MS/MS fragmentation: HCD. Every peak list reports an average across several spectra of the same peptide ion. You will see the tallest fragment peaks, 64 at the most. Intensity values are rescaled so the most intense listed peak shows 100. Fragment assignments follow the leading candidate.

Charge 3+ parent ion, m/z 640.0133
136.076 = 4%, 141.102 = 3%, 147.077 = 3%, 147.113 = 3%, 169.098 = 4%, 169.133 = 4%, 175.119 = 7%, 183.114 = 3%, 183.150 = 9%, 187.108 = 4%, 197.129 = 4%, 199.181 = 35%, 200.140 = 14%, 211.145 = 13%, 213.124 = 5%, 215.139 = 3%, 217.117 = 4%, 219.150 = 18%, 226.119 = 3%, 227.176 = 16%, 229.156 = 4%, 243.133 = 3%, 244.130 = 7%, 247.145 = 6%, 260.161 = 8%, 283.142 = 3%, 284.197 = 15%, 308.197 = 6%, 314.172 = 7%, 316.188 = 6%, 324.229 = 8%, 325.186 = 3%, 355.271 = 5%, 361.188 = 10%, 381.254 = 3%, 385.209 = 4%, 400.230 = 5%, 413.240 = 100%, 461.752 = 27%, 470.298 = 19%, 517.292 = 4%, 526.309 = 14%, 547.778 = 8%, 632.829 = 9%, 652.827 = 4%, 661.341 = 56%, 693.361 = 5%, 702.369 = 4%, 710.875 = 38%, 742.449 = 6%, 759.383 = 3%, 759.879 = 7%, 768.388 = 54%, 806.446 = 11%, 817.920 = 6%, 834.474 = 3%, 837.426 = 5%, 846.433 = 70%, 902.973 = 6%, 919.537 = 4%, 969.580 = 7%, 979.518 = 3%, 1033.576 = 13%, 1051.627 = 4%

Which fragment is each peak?
175.119 y1; 400.230 y4; 461.752 y9(2+); 547.778 y11(2+); 632.829 y13(2+); 661.341 y14(2+); 710.875 y15(2+); 768.388 y16(2+); 817.920 y17(2+); 846.433 y18(2+); 902.973 y19(2+); 227.176 b2; 284.197 b3; 652.827 y14-NH3(2+); 759.383 y16-H2O(2+); 837.426 y18-H2O(2+); 199.181 a2; 226.119 internal PGA; 314.172 internal VDV; 385.209 internal LGVD

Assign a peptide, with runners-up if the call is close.
LLGVDVGGIGDAHGRTPGAR (secure)

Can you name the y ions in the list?
y1, y4, y9, y11, y13, y14, y15, y16, y17, y18 and y19.

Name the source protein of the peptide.
Nitrite reductase (NADH) large subunit (nirB, P08201), residues 325 to 344.